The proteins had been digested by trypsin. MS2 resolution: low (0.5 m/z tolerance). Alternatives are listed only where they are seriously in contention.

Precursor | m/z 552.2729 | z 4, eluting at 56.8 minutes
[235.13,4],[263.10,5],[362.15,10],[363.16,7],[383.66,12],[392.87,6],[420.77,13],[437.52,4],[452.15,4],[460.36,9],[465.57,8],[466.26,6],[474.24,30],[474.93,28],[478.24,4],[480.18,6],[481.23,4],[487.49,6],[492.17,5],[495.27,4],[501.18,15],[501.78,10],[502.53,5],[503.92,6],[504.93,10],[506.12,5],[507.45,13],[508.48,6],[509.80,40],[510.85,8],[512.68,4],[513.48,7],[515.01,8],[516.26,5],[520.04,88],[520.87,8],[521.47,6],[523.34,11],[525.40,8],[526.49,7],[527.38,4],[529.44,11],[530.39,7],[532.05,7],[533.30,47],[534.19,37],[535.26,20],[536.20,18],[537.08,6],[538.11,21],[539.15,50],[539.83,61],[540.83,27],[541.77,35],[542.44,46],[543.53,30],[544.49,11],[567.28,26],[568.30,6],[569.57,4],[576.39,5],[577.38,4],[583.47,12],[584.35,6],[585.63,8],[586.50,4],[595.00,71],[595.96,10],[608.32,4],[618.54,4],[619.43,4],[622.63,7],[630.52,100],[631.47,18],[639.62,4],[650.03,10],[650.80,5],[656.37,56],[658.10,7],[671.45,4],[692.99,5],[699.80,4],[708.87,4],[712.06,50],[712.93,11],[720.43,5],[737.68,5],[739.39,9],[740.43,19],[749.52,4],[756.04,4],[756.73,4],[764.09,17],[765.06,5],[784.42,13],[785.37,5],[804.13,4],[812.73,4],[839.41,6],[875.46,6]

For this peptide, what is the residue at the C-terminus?
R (arginine).

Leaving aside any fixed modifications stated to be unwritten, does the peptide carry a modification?
No reportable modification.

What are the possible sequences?
* IQVLESNYAGHQWIDNYR 98%

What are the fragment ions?
630.52 [y10²⁺] | 595.00 [y9²⁺] | 712.06 [y11²⁺] | 509.80 [b9²⁺] | 567.28 [y4] | 764.09 [b13²⁺] | 784.42 [b7] | 420.77 [y10³⁺] | 583.47 [b5] | 529.44 [b10-H2O²⁺] | 568.30 [y4 M+1] | 785.37 [b7 M+1] | 452.15 [y3]

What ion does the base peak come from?
Identity of m/z 630.52: y10²⁺ - the last 10 residues (AGHQWIDNYR), charge 2+.

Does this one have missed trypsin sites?
It has none.

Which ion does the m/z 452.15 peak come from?
m/z 452.15 is y3: the last 3 residues (NYR), charge 1+.